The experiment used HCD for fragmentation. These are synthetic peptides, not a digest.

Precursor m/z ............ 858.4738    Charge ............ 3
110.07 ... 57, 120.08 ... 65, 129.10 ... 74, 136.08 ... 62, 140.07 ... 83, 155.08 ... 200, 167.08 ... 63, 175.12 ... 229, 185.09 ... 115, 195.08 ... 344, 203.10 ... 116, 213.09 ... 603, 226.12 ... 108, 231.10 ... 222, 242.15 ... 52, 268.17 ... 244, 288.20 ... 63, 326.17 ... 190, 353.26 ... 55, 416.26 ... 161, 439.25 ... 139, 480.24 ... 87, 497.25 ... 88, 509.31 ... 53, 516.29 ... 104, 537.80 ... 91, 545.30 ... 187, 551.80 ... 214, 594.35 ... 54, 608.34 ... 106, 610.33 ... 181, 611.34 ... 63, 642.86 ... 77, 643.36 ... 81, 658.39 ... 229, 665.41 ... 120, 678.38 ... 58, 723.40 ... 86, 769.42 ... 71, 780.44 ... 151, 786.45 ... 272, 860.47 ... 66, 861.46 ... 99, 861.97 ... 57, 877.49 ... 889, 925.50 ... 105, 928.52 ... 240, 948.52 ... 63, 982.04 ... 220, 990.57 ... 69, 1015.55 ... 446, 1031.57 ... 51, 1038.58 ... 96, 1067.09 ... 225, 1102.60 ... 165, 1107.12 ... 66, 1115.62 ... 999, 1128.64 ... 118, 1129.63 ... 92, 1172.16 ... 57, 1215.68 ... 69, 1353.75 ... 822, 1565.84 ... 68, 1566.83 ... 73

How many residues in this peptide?
24 residues in total.

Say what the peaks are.
internal PG (155.08); y1 (175.12); a2 (203.10); b2-H2O (213.09); internal PGA (226.12); b2 (231.10); internal LQ (242.15); internal LPG (268.17); y2 (288.20); b3-H2O (326.17); y3 (416.26); b5-H2O (480.24); internal QRPD (497.25); internal PGLLQ (509.31); y4 (545.30); b6 (611.34); y5 (658.39); internal PGLLQR (665.41); y6-NH3 (769.42); y6 (786.45); y16^2 (861.46); y17^2 (925.50); y8 (928.52); y18^2 (982.04); b9-H2O (990.57); y9 (1015.55); y19^2 (1038.58); y20^2 (1067.09); y21-NH3^2 (1107.12); y21^2 (1115.62); y10 (1128.64); y22^2 (1172.16); y13 (1353.75); y15 (1565.84); y15 13C (1566.83)

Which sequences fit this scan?
1. ETLPGLLQRPDPGALSAAQLEQLR | 0.99

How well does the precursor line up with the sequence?
Computed m/z 858.4730, giving +0.9 ppm error.

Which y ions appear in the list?
y1, y2, y3, y4, y5, y6, y8, y9, y10, y13, y15, y16, y17, y18, y19, y20, y21 and y22.

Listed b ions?
b2 and b6.